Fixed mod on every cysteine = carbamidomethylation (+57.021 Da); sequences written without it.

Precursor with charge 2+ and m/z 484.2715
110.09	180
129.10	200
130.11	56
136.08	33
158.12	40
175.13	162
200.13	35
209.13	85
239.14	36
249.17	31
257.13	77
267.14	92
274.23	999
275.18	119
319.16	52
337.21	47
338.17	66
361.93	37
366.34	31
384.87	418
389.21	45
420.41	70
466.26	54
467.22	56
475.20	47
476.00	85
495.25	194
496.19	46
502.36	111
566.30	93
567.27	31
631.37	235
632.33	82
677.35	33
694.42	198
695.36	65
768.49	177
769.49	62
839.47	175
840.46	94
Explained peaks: imm(H) = 110.09, y1-17 = 158.12, y1 = 175.13, b2 = 200.13, y2-17 = 257.13, y2 = 274.23, b3-18 = 319.16, b3 = 337.21, y6^2 = 384.87, y3 = 389.21, y7^2 = 420.41, b4 = 466.26, y4 = 502.36, y5 = 631.37, y5 iso1 = 632.33, b6-17 = 677.35, b6 = 694.42, b6 iso1 = 695.36, y6 = 768.49, y6 iso1 = 769.49, y7 = 839.47, y7 iso1 = 840.46
Match: KAHELDVR (0.99)
Error: +3.9 ppm
Share of listed intensity explained: 72%
Cleavages seen: 7 of 7
Precursor neutral mass: 966.528 Da

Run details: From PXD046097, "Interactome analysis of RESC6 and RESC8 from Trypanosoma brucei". The sample material stems from Trypanosoma brucei. Recorded for this sample: strain: procyclic form 29-13; material: mitochondrial extract; extract: streptavidin pulldown of biotinylated proteins; genotype: RESC6-TurboID, RESC14 RNAi. Enzyme: trypsin. Mass spectrometer Orbitrap Fusion Lumos, fragmentation HCD. Fragments were measured at unit resolution, so match them within 0.5 m/z.